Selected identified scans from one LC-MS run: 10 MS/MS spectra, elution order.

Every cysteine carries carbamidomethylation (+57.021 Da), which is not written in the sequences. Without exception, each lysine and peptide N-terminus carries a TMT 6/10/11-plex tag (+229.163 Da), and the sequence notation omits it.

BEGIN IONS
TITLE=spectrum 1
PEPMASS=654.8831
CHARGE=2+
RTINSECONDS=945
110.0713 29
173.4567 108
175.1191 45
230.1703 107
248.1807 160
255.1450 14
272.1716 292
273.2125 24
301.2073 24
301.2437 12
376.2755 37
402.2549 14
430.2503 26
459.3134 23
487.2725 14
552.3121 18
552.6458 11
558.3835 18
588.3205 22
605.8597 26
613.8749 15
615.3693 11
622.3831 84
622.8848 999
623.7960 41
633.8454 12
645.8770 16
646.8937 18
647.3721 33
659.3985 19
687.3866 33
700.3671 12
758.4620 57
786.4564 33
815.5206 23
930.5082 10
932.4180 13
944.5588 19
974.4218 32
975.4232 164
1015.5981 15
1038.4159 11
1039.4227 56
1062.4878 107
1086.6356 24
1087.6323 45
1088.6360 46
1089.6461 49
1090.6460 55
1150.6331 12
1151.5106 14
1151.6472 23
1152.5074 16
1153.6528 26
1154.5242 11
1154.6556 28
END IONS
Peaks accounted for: 376.2755 -> y1, 622.3831 -> y3, 301.2073 -> b1, 430.2503 -> b2, 487.2725 -> b3, 588.3205 -> b4, 687.3866 -> b5, 786.4564 -> b6, 459.3134 -> y2-64, 558.3835 -> y3-64, 815.5206 -> y6-64, 944.5588 -> y7-64, 273.2125 -> a1, 402.2549 -> a2, 758.4620 -> a6, 622.8848 -> precursor-64^2, 645.8770 -> precursor-18^2, 230.1703 -> tag ion
Peptide call: AEGTVVM[+15.9949]K 90%

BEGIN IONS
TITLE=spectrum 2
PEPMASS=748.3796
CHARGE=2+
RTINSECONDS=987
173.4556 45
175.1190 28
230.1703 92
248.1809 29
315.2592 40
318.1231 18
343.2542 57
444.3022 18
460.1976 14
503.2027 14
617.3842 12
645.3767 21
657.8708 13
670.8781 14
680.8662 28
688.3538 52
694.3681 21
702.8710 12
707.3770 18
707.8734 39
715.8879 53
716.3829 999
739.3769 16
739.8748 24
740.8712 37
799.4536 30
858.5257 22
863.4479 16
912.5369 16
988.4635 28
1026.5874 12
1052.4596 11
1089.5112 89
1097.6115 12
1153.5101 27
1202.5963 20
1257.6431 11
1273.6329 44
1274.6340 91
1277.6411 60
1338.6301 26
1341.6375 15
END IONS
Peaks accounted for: 175.1190 -> y1, 1052.4596 -> y9, 1153.5101 -> y10, 343.2542 -> b1, 444.3022 -> b2, 645.3767 -> b4, 863.4479 -> b6, 318.1231 -> y2-17, 503.2027 -> y4-17, 988.4635 -> y9-64, 1089.5112 -> y10-64, 799.4536 -> b6-64, 912.5369 -> b7-64, 1097.6115 -> b9-64, 1257.6431 -> b10-64, 315.2592 -> a1, 617.3842 -> a4, 716.3829 -> precursor-64^2, 739.3769 -> precursor-18^2, 739.8748 -> precursor-17^2, 230.1703 -> tag ion
Peptide call: ITSNAM[+15.9949]INACR 90%

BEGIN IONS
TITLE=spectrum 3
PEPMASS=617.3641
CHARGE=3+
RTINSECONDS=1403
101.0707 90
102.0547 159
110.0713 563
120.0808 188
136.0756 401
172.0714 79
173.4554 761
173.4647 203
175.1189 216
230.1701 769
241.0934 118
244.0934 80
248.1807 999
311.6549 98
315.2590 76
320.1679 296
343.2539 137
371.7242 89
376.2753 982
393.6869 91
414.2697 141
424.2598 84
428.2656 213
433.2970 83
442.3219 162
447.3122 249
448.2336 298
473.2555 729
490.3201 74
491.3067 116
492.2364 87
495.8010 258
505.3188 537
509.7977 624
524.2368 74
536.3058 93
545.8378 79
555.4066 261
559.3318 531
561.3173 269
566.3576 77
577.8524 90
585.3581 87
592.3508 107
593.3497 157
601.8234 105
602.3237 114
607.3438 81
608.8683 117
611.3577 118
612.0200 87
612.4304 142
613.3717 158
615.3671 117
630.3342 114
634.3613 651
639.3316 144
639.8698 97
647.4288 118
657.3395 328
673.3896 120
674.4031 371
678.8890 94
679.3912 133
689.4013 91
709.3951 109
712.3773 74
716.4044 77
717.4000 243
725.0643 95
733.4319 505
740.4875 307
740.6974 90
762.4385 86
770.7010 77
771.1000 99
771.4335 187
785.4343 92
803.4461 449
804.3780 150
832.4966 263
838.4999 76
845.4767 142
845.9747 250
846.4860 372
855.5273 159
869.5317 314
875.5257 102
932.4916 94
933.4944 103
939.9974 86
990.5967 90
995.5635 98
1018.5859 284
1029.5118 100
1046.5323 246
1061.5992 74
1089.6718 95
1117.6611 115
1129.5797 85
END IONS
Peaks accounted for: 376.2753 -> y1, 505.3188 -> y2, 634.3613 -> y3, 733.4319 -> y4, 832.4966 -> y5, 995.5635 -> y6, 371.7242 -> b4^2, 855.5273 -> b5, 428.2656 -> b5^2, 1018.5859 -> b6, 509.7977 -> b6^2, 1117.6611 -> b7, 559.3318 -> b7^2, 608.8683 -> b8^2, 673.3896 -> b9^2, 716.4044 -> y4-17, 838.4999 -> b5-17, 990.5967 -> a6, 611.3577 -> precursor-18^3, 102.0547 -> imm. E, 136.0756 -> imm. Y, 230.1701 -> tag ion
Peptide call: RLENLYVVEEK 98%

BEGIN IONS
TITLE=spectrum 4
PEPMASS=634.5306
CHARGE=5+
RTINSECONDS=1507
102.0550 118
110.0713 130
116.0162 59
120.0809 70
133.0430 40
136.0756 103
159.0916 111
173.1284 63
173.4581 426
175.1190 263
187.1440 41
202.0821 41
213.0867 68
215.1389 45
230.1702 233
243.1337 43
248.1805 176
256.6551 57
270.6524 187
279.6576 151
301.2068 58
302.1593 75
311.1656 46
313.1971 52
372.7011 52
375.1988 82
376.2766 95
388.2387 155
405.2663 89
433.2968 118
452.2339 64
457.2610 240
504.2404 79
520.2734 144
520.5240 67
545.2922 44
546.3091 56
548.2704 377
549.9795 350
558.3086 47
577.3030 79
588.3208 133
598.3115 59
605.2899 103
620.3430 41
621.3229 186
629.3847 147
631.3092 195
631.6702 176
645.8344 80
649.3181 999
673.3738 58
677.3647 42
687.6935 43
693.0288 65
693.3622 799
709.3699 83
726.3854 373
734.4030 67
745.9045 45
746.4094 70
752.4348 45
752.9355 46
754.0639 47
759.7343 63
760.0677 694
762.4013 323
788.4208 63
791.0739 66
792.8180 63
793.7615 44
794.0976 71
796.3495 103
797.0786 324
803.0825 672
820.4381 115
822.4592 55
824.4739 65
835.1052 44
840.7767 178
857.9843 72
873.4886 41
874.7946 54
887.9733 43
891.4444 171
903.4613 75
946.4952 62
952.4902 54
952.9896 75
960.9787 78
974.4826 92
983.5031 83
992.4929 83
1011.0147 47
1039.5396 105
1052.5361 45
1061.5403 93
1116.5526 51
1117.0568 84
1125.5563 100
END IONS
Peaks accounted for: 175.1190 -> y1, 375.1988 -> y3, 504.2404 -> y4, 796.3495 -> y6, 577.3030 -> y7^2, 645.8344 -> y8^2, 549.9795 -> y9^3, 588.3208 -> y10^3, 946.4952 -> y11^2, 1039.5396 -> y12^2, 693.3622 -> y12^3, 726.3854 -> y13^3, 760.0677 -> y14^3, 803.0825 -> y15^3, 840.7767 -> y16^3, 301.2068 -> b1, 388.2387 -> b2, 548.2704 -> b3, 649.3181 -> b4, 762.4013 -> b5, 891.4444 -> b6, 992.4929 -> b7, 631.3092 -> b4-18, 974.4826 -> b7-18, 520.2734 -> a3, 621.3229 -> a4, 734.4030 -> a5, 187.1440 -> internal-TL-28, 215.1389 -> internal-TL, 243.1337 -> internal-LE, 102.0550 -> imm. E, 110.0713 -> imm. H, 133.0430 -> imm. C(cam), 136.0756 -> imm. Y, 159.0916 -> imm. W, 230.1702 -> tag ion
Peptide call: ASCTLETVWEDKHKYEEAER 99%

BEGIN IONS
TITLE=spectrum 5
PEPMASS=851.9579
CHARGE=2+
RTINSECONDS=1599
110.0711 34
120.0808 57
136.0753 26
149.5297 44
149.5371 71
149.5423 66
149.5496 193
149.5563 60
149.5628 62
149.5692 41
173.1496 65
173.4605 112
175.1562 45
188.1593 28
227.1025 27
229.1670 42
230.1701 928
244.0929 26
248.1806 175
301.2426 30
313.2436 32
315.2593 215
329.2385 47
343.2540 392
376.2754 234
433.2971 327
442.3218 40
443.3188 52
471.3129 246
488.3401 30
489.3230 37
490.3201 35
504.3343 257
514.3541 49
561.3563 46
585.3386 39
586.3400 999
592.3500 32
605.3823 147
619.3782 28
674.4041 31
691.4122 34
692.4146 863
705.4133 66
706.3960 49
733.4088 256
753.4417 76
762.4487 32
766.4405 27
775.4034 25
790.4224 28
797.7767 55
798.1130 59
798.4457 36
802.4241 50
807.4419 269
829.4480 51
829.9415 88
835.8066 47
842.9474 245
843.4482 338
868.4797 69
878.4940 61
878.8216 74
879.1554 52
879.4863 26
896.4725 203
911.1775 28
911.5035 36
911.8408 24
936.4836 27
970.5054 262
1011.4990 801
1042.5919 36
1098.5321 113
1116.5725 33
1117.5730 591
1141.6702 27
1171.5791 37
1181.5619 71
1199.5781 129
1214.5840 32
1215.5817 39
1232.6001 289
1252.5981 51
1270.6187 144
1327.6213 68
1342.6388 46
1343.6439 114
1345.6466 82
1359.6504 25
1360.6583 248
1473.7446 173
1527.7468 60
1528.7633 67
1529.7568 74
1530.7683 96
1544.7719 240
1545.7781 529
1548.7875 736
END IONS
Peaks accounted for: 376.2754 -> y1, 433.2971 -> y2, 504.3343 -> y3, 605.3823 -> y4, 692.4146 -> y5, 807.4419 -> y6, 970.5054 -> y7, 1117.5730 -> y8, 1232.6001 -> y9, 1360.6583 -> y10, 343.2540 -> b1, 471.3129 -> b2, 586.3400 -> b3, 733.4088 -> b4, 896.4725 -> b5, 1011.4990 -> b6, 1098.5321 -> b7, 1199.5781 -> b8, 1270.6187 -> b9, 674.4041 -> y5-18, 790.4224 -> y6-17, 1214.5840 -> y9-18, 1215.5817 -> y9-17, 1342.6388 -> y10-18, 1343.6439 -> y10-17, 1181.5619 -> b8-18, 1252.5981 -> b9-18, 315.2593 -> a1, 443.3188 -> a2, 705.4133 -> a4, 868.4797 -> a5, 1171.5791 -> a8, 842.9474 -> precursor-18^2, 843.4482 -> precursor-17^2, 244.0929 -> internal-QD, 120.0808 -> imm. F, 136.0753 -> imm. Y, 230.1701 -> tag ion
Peptide call: LQDFYDSTAGK 99%

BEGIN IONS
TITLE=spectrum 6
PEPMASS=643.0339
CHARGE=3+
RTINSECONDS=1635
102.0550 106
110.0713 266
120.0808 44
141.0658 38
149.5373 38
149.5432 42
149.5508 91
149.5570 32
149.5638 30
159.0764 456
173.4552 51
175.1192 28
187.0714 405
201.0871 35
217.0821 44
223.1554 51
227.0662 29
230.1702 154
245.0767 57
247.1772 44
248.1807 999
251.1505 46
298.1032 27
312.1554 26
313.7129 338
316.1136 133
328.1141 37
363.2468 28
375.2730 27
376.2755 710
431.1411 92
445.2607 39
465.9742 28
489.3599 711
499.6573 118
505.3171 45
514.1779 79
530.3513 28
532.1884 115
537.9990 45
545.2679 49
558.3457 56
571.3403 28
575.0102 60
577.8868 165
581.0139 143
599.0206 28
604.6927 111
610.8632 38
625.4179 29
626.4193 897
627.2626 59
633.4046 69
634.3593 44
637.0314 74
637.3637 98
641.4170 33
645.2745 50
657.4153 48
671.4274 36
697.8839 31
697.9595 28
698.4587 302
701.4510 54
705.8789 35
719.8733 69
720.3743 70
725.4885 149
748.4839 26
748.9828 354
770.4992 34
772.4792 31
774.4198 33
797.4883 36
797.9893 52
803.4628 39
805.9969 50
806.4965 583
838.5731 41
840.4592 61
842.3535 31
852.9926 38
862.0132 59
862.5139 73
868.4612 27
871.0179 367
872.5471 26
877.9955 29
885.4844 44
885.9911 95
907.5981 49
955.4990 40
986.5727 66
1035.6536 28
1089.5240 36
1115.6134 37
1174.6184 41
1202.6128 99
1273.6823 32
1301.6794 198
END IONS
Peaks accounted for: 376.2755 -> y1, 489.3599 -> y2, 626.4193 -> y3, 313.7129 -> y3^2, 725.4885 -> y4, 363.2468 -> y4^2, 838.5731 -> y5, 1089.5240 -> b8, 1202.6128 -> b9, 1301.6794 -> b10, 719.8733 -> b11^2, 907.5981 -> y6-18, 1035.6536 -> y7-18, 1174.6184 -> a9, 1273.6823 -> a10, 637.0314 -> precursor-18^3, 637.3637 -> precursor-17^3, 298.1032 -> internal-AED-18, 316.1136 -> internal-AED, 102.0550 -> imm. E, 110.0713 -> imm. H, 230.1702 -> tag ion, 720.3743 -> b11^2 iso1
Peptide call: DAEDTLQSLVHIK 95%

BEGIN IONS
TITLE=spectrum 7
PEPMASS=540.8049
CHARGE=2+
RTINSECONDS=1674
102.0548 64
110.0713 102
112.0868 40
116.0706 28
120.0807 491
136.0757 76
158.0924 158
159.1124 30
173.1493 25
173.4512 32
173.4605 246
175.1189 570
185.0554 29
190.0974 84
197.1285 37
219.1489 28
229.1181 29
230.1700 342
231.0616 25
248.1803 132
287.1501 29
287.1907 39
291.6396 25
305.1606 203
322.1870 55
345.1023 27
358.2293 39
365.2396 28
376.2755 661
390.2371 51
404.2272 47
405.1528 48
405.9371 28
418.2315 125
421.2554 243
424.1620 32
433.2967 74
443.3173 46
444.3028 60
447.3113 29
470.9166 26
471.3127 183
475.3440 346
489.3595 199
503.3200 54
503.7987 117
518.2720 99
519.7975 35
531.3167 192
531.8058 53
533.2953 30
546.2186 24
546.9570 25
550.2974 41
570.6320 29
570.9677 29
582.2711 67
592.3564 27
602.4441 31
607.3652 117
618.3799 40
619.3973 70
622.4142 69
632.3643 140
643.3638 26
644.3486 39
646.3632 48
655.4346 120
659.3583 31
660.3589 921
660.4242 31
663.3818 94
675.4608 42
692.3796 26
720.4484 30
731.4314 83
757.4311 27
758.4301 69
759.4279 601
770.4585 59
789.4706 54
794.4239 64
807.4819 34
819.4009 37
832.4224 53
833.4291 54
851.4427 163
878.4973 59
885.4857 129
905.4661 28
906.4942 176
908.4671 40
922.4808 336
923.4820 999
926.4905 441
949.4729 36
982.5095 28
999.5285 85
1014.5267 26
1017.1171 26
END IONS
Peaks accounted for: 175.1189 -> y1, 322.1870 -> y2, 421.2554 -> y3, 550.2974 -> y4, 663.3818 -> y5, 794.4239 -> y6, 287.1907 -> b1, 418.2315 -> b2, 531.3167 -> b3, 660.3589 -> b4, 759.4279 -> b5, 906.4942 -> b6, 158.0924 -> y1-17, 305.1606 -> y2-17, 404.2272 -> y3-17, 390.2371 -> a2, 503.3200 -> a3, 632.3643 -> a4, 731.4314 -> a5, 878.4973 -> a6, 531.8058 -> precursor-18^2, 102.0548 -> imm. E, 112.0868 -> imm. R-17, 120.0807 -> imm. F, 230.1700 -> tag ion
Peptide call: GMLEVFR 99%

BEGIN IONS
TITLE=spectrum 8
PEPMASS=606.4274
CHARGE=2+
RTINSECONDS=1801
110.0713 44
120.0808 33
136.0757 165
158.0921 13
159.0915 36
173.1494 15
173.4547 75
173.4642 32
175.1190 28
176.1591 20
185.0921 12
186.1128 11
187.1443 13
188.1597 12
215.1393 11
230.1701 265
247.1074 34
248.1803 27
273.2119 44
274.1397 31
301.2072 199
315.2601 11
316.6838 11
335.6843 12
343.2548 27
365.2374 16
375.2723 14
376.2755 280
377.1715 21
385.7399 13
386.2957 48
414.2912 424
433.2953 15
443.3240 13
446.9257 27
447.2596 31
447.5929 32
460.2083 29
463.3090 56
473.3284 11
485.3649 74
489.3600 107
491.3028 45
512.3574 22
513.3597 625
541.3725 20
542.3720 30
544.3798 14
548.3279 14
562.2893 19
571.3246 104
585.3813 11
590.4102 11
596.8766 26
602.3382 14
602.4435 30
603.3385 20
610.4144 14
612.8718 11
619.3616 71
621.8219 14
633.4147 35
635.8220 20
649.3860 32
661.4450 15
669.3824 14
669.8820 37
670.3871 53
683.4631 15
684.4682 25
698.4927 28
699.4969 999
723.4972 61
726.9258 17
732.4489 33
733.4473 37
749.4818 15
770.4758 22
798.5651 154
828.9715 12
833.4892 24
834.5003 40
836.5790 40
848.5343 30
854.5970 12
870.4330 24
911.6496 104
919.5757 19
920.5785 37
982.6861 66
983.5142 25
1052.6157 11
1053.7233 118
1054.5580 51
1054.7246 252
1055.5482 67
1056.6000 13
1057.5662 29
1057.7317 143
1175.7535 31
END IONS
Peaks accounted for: 376.2755 -> y1, 489.3600 -> y2, 602.4435 -> y3, 699.4969 -> y4, 798.5651 -> y5, 911.6496 -> y6, 301.2072 -> b1, 414.2912 -> b2, 513.3597 -> b3, 610.4144 -> b4, 723.4972 -> b5, 836.5790 -> b6, 273.2119 -> a1, 386.2957 -> a2, 485.3649 -> a3, 230.1701 -> tag ion
Peptide call: ALVPLLK 99%

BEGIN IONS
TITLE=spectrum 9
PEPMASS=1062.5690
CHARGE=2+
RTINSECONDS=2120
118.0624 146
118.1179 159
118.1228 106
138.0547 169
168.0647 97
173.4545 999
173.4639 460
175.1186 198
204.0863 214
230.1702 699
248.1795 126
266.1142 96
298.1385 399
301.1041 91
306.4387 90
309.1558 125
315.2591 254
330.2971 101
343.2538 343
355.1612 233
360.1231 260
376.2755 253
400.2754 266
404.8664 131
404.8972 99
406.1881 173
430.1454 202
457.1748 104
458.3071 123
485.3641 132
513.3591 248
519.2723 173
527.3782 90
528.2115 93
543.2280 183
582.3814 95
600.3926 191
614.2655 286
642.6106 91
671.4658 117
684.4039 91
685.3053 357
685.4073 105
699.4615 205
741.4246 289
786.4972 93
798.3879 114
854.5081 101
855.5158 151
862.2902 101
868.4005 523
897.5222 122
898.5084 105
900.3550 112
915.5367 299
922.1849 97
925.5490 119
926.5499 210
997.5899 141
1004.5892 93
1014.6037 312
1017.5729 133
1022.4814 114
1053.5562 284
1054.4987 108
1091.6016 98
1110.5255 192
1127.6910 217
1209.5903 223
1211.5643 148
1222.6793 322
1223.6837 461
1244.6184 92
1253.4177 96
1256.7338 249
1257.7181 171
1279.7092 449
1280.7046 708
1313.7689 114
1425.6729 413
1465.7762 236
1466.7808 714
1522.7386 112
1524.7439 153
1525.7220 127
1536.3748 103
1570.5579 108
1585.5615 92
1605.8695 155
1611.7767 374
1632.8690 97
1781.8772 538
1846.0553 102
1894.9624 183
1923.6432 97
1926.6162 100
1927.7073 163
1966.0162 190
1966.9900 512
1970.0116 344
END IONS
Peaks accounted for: 175.1186 -> y1, 406.1881 -> y3, 519.2723 -> y4, 868.4005 -> y7, 1110.5255 -> y9, 1209.5903 -> y10, 1425.6729 -> y12, 1524.7439 -> y13, 1611.7767 -> y14, 1781.8772 -> y16, 343.2538 -> b1, 400.2754 -> b2, 513.3591 -> b3, 600.3926 -> b4, 699.4615 -> b5, 786.4972 -> b6, 915.5367 -> b7, 1014.6037 -> b8, 1127.6910 -> b9, 1256.7338 -> b10, 1313.7689 -> b11, 1605.8695 -> b13, 582.3814 -> b4-18, 897.5222 -> b7-18, 315.2591 -> a1, 485.3641 -> a3, 671.4658 -> a5, 1053.5562 -> precursor-18^2, 230.1702 -> tag ion
Peptide call: IGLSVSEVIEGYEIACR 90%

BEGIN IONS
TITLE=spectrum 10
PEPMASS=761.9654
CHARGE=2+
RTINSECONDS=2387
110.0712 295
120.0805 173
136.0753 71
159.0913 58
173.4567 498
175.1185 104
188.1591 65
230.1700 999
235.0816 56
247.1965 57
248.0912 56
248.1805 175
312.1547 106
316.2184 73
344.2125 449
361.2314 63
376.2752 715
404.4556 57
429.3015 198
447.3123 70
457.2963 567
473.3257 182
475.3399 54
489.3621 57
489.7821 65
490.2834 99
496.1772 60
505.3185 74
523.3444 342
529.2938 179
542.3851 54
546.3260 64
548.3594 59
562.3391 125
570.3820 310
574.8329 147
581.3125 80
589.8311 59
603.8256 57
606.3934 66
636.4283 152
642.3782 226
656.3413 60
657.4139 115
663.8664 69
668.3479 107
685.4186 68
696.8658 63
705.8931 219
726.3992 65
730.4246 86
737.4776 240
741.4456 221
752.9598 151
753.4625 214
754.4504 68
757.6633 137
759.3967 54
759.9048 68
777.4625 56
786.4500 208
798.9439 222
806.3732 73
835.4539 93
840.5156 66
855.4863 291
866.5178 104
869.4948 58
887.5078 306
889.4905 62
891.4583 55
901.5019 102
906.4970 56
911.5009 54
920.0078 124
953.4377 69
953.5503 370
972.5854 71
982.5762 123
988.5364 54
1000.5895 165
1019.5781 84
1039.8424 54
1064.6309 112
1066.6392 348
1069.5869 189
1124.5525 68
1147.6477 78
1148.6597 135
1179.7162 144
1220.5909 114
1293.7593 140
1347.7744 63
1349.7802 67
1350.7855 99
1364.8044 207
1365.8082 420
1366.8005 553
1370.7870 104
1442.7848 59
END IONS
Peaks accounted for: 376.2752 -> y1, 523.3444 -> y2, 636.4283 -> y3, 737.4776 -> y4, 866.5178 -> y5, 953.5503 -> y6, 1066.6392 -> y7, 1179.7162 -> y8, 344.2125 -> b1, 457.2963 -> b2, 570.3820 -> b3, 657.4139 -> b4, 786.4500 -> b5, 887.5078 -> b6, 1000.5895 -> b7, 1147.6477 -> b8, 869.4948 -> b6-18, 982.5762 -> b7-18, 316.2184 -> a1, 429.3015 -> a2, 542.3851 -> a3, 752.9598 -> precursor-18^2, 120.0805 -> imm. F, 230.1700 -> tag ion, 753.4625 -> precursor-18^2 iso1
Peptide call: NLLSETIFK 99%

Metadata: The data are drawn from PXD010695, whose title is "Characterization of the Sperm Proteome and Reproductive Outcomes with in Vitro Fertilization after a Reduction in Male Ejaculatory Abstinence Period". Species: Homo sapiens. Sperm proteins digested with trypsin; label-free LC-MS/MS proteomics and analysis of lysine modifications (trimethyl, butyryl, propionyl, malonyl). Conditions of this sample: material: sperm from semen; clinical group: normal. The enzyme used for digestion was trypsin. Fragmentation by HCD; spectra measured on Orbitrap Fusion.